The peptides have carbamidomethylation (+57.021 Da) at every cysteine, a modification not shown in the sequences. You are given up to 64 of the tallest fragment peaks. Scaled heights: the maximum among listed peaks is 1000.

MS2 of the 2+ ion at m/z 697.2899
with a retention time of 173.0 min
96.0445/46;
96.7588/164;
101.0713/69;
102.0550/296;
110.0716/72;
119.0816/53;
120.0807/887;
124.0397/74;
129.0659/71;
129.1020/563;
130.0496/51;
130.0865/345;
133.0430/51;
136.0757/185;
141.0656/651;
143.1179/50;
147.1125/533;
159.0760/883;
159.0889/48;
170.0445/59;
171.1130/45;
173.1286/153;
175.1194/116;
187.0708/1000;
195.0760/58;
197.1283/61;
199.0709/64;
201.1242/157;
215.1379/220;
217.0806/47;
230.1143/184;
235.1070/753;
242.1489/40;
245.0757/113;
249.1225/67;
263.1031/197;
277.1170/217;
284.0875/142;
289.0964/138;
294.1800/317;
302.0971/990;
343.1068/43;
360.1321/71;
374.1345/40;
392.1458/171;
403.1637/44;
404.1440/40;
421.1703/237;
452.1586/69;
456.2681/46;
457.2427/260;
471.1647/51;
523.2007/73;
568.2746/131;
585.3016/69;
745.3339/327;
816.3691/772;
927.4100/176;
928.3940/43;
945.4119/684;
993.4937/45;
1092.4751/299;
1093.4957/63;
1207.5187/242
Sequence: GEDFEACQYFK
ID confidence: 99%
Mods: only the fixed ones; Formula: C62H84N14O21S; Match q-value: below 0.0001; Residues whose order the peaks leave open: G1-E2
Assignments: 147.1125 y1, 294.1800 y2, 457.2427 y3, 585.3016 y4, 745.3339 y5, 816.3691 y6, 945.4119 y7, 1092.4751 y8, 187.0708 b2, 302.0971 b3, 129.1020 y1-18, 130.0865 y1-17, 568.2746 y4-17, 284.0875 b3-18, 159.0760 a2, 217.0806 ED-28 internal, 235.1070 DF-28 internal, 245.0757 ED internal, 249.1225 FE-28 internal, 263.1031 DF internal, 277.1170 FE internal, 289.0964 CQ internal, 360.1321 ACQ internal, 374.1345 EDF-18 internal, 392.1458 EDF internal, 452.1586 CQY internal, 101.0713 Q immonium, 102.0550 E immonium, 120.0807 F immonium, 133.0430 C(cam) immonium, 136.0757 Y immonium

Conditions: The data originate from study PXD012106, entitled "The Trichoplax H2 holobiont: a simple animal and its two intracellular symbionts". Organism(s): Trichoplax sp. H2. Conditions of this sample: material: whole animals. Proteolysis: trypsin. Instrument: Q Exactive, HCD.